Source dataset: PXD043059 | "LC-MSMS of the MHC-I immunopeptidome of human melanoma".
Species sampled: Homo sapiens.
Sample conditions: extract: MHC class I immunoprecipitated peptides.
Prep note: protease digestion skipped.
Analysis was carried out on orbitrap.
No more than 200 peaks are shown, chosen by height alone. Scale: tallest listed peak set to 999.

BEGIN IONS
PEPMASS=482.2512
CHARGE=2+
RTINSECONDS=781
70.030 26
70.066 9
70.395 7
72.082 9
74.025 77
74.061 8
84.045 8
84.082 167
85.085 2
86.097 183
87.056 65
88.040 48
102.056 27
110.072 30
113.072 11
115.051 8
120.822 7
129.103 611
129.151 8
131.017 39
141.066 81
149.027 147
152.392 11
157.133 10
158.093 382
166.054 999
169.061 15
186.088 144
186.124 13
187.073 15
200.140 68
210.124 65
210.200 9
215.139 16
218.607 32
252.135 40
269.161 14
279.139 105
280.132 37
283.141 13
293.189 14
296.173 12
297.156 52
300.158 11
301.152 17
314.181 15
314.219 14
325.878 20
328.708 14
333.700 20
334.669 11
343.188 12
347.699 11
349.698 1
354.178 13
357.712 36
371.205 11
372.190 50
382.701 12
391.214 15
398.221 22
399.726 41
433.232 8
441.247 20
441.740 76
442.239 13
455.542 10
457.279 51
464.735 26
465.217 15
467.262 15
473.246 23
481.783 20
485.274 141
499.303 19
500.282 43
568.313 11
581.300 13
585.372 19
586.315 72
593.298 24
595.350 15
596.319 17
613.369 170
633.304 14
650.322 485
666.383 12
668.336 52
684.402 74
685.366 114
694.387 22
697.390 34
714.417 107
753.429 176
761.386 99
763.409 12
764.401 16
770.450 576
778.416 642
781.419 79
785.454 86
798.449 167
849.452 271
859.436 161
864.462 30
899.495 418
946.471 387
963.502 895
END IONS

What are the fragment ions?
84.082 = immonium K-NH3, 85.085 = immonium K-NH3 isotope, 86.097 = immonium L/I, 87.056 = a1+, 88.040 = immonium D, 102.056 = y1-CH4SO+, 158.093 = a2+, 166.054 = y1+, 169.061 = b2-NH3+, 186.088 = b2+, 186.124 = internal KG, 187.073 = internal DA, 200.140 = internal AK, 215.139 = y2-CH4SO+, 279.139 = y2+, 296.173 = b3-H2O+, 297.156 = y5++, 300.158 = internal DAI, 301.152 = internal GKD, 314.181 = b3+, 314.219 = internal KGK, 334.669 = b7-NH3++, 343.188 = b7++, 354.178 = b4-NH3+, 371.205 = b4+, 372.190 = internal GKDA, 391.214 = b8-NH3++, 399.726 = b8++, 473.246 = prec-H2O++, 499.303 = b5+, 593.298 = y5+, 596.319 = b6-H2O+, 650.322 = y6+, 668.336 = b7-NH3+, 685.366 = b7+, 714.417 = y7-CH4SO+, 761.386 = y7-NH3+, 770.450 = a8+, 778.416 = y7+, 781.419 = b8-NH3+, 785.454 = y8-CH4SO+, 798.449 = b8+, 849.452 = y8+, 963.502 = prec+

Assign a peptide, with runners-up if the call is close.
NAKGKDAIM[Oxidation]
Reliability: 0.99